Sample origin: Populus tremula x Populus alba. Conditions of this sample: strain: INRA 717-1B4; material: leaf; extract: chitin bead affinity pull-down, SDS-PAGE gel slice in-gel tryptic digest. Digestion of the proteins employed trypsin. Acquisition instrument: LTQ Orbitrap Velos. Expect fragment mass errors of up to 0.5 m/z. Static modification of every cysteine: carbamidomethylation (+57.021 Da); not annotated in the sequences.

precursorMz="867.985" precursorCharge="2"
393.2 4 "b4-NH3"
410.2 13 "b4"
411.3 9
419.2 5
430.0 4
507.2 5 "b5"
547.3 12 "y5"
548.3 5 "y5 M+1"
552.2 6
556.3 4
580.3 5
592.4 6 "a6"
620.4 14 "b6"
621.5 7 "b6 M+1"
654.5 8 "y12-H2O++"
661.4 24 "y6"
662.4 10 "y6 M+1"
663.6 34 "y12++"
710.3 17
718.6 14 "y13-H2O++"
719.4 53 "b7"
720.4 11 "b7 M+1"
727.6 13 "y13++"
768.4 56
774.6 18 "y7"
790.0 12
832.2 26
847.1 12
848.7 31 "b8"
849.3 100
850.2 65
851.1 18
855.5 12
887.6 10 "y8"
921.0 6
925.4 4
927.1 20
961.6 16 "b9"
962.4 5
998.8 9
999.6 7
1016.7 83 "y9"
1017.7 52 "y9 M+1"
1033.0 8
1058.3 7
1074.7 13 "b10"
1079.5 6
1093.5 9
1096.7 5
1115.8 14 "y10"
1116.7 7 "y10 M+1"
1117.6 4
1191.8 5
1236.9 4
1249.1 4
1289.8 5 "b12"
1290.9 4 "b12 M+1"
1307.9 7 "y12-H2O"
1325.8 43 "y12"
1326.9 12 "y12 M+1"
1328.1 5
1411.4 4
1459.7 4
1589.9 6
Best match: (-17.03)-QAVQPLVEILNTGLEK
Estimated confidence: 0.99
Theoretical neutral mass: 1733.9564 Da | Bonds covered: 10 of 15 | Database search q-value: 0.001